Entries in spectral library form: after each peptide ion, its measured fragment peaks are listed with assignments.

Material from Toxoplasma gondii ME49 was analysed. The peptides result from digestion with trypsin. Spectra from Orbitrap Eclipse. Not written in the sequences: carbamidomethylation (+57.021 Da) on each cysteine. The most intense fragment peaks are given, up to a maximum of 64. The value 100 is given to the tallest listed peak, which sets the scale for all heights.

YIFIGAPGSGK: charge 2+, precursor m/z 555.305
• 84.044 → 3
• 84.081 → 8 imm(K-NH3)
• 86.096 → 30 imm(L/I)
• 110.071 → 3
• 112.076 → 4
• 120.081 → 27 imm(F)
• 129.102 → 11 y1-H2O
• 130.086 → 26 y1-NH3
• 136.075 → 46 imm(Y)
• 147.113 → 3 y1
• 155.082 → 3 internal PG
• 157.097 → 13
• 159.076 → 7
• 159.113 → 20
• 175.108 → 22
• 175.120 → 11
• 181.495 → 4
• 181.674 → 3
• 183.150 → 3
• 185.093 → 9
• 187.109 → 3 y2-NH3
• 189.087 → 5
• 203.102 → 21
• 204.137 → 5 y2
• 217.082 → 7
• 227.104 → 5
• 233.165 → 25 internal IF-CO
• 242.114 → 9 internal PGS
• 249.160 → 94 a2
• 261.160 → 7 internal IF
• 274.120 → 3
• 277.155 → 43 b2
• 290.147 → 4
• 291.167 → 4 y3
• 292.130 → 3
• 294.181 → 3
• 299.137 → 5 internal PGSG
• 318.183 → 4 internal FIG
• 347.155 → 3
• 348.191 → 3 y4
• 403.231 → 12
• 424.223 → 12 b3
• 427.232 → 10 y5-H2O
• 445.241 → 86 y5
• 502.300 → 25
• 516.280 → 10 y6
• 524.290 → 7
• 573.301 → 64 y7
• 615.384 → 17
• 616.387 → 23
• 686.385 → 30 y8
• 709.327 → 3
• 719.365 → 4
• 762.453 → 9
• 763.457 → 24
• 815.454 → 3
• 833.453 → 71 y9
• 833.632 → 4
• 849.479 → 4
• 850.486 → 16
• 889.495 → 7
• 906.505 → 20
• 907.508 → 100
• 1008.552 → 9
ID confidence: 0.99